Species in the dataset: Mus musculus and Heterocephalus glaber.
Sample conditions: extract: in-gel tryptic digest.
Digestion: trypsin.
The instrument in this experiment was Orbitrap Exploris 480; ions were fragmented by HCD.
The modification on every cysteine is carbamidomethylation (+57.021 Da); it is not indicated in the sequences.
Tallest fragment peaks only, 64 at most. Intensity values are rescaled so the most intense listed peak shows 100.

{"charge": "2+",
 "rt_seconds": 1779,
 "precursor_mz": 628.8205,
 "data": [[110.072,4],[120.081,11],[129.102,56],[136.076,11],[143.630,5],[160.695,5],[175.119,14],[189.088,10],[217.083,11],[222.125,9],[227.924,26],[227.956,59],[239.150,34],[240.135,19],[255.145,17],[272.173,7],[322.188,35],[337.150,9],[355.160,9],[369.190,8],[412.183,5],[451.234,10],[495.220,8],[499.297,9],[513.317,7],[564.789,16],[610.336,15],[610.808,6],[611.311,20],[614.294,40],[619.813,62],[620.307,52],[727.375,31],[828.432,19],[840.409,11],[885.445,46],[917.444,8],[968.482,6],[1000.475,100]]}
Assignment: QKDGTLYEFR
How sure: 0.99
Bonds covered: 9 of 9; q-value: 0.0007; Observed mass: 1255.626 Da; Residues the ladder does not order: none
Labelled peaks:
y8: 1000.475
precursor-H2O(2+): 619.813
precursor-NH3(2+): 620.307
y7: 885.445
y4: 614.294
y2: 322.188
b2-H2O: 239.150
y5: 727.375
y6: 828.432
b2-NH3: 240.135
y9(2+): 564.789
y1: 175.119
immonium Y: 136.076
immonium F: 120.081
y3: 451.234
b3-NH3: 355.160
b8-H2O: 917.444
b4-NH3: 412.183